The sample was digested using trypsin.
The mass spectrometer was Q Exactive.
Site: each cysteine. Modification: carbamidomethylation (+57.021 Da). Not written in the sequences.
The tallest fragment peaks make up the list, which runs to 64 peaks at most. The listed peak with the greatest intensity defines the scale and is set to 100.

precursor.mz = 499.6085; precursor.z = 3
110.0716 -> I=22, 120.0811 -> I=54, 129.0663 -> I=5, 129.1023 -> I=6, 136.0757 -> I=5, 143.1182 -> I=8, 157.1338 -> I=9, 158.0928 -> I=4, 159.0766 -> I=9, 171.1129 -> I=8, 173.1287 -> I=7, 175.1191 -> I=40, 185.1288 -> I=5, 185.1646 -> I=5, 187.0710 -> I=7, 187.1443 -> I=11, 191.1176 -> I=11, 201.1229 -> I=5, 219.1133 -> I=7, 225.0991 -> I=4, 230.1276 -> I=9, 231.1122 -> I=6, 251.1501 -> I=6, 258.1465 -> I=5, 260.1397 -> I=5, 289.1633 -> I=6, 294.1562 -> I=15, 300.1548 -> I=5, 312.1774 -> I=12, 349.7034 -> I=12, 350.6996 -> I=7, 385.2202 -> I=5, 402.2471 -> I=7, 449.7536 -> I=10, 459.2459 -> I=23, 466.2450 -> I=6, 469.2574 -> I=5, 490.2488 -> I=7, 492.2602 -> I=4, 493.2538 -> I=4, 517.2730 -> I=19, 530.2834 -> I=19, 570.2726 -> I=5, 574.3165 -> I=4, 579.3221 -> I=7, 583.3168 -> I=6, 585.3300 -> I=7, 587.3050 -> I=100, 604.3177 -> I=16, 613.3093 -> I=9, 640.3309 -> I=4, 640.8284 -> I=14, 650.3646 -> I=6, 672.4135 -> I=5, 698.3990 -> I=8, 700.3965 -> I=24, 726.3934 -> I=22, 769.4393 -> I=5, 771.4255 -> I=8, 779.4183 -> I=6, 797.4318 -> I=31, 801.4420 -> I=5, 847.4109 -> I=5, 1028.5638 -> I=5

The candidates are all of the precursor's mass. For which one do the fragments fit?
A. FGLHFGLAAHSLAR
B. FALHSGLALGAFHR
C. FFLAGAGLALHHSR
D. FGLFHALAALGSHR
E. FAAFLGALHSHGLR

The peptide is FALHSGLALGAFHR (B). Match counts for b and y ions: 1 for A, 16 for B, 1 for C, 2 for D and 2 for E.

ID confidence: very high, 99%
Ion assignments: 175.12 = y1, 312.18 = y2, 459.25 = y3, 230.13 = y3++, 530.28 = y4, 587.31 = y5, 294.16 = y5++, 350.70 = y6++, 771.43 = y7, 1028.56 = y10, 583.32 = y11++, 219.11 = b2, 469.26 = b4, 613.31 = b6, 726.39 = b7, 797.43 = b8, 158.09 = y1-NH3, 570.27 = y5-NH3, 779.42 = b8-H2O, 191.12 = a2, 698.40 = a7, 769.44 = a8, 129.07 = internal-GA, 143.12 = internal-GL-CO, 157.13 = internal-AL-CO, 171.11 = internal-GL, 185.13 = internal-AL, 225.10 = internal-HS, 251.15 = internal-LH, 258.15 = internal-SGL, 110.07 = imm H, 120.08 = imm F